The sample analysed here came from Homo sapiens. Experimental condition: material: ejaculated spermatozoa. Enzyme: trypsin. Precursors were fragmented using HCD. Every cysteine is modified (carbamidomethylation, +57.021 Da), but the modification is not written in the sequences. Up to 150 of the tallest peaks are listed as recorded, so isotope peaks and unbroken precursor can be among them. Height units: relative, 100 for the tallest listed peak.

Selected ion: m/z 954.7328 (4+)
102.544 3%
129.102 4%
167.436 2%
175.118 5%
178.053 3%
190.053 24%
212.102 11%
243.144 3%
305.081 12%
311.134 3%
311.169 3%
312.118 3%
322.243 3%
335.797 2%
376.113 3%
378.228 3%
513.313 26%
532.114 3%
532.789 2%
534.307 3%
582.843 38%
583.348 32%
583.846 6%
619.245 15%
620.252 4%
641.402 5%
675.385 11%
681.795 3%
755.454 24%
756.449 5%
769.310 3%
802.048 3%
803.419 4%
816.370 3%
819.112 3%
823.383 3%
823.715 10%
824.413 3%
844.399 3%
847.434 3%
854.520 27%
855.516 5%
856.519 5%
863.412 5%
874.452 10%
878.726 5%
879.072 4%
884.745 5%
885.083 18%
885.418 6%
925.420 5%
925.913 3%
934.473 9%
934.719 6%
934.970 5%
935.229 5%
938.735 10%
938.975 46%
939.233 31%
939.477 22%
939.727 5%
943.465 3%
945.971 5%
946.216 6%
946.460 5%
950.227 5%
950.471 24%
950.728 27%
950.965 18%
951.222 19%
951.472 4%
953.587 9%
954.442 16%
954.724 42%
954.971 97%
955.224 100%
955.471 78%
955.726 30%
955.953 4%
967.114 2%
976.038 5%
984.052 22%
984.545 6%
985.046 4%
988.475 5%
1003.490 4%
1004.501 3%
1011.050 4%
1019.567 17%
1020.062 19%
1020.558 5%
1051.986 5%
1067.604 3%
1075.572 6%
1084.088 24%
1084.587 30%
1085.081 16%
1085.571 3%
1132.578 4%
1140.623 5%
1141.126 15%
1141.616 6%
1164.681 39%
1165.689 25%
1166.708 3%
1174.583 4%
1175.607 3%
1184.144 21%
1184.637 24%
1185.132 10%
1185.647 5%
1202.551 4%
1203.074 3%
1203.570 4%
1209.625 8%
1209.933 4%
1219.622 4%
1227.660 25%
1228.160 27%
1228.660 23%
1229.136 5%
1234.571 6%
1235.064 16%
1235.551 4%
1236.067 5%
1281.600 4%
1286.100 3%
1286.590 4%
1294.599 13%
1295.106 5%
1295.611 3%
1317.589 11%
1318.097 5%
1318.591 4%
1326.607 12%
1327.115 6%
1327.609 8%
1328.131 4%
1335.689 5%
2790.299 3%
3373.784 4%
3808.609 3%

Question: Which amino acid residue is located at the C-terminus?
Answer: The residue is arginine (R).

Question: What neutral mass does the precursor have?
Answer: 3814.902 Da, obtained as 4 × (m/z − 1.00728).

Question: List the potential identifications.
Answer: (ac)-M(ox)DASRPKSSESQSSLEAPRPGPNPSPNVVNKPLQR (prob. 0.99)

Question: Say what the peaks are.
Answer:
175.12: y1
513.31: y4
641.40: y5
755.45: y6
378.23: y6^2
854.52: y7
1164.68: y10
582.84: y10^2
984.05: y18^2
1019.57: y19^2
1084.09: y20^2
1140.62: y21^2
1184.14: y22^2
1227.66: y23^2
1209.63: y34^3
190.05: b1
305.08: b2
376.11: b3
619.25: b5
844.40: b7
681.80: b12^2
925.42: b17^2
1051.99: b19^2
1234.57: b23^2
823.38: b23^3
1326.61: b25^2
884.75: b25^3
1011.05: y19-NH3^2
1075.57: y20-NH3^2
312.12: b3-CH4SO
816.37: b15-H2O^2
1317.59: b25-H2O^2
938.74: parent-CH4SO^4
950.23: parent-H2O^4
950.47: parent-NH3^4
954.72: parent^4
212.10: internal PN
243.14: internal NK
311.17: internal PNV
583.35: y10^2 isotope
583.85: y10^2 2nd isotope
620.25: b5 isotope
855.52: y7 isotope
856.52: y7 2nd isotope
950.73: parent-NH3^4 isotope
954.97: parent^4 isotope
955.22: parent^4 2nd isotope
955.47: parent^4 3rd isotope
984.55: y18^2 isotope
985.05: y18^2 2nd isotope
1020.06: y19^2 isotope
1020.56: y19^2 2nd isotope
1084.59: y20^2 isotope
1085.08: y20^2 2nd isotope
1165.69: y10 isotope
1184.64: y22^2 isotope
1185.13: y22^2 2nd isotope
1228.16: y23^2 isotope
1228.66: y23^2 2nd isotope
1235.06: b23^2 isotope
1318.10: b25-H2O^2 isotope
1318.59: b25-H2O^2 2nd isotope
1327.12: b25^2 isotope
1327.61: b25^2 2nd isotope

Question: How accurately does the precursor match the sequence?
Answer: Using the theoretical m/z of 954.7328, one obtains an error of 0.0 ppm.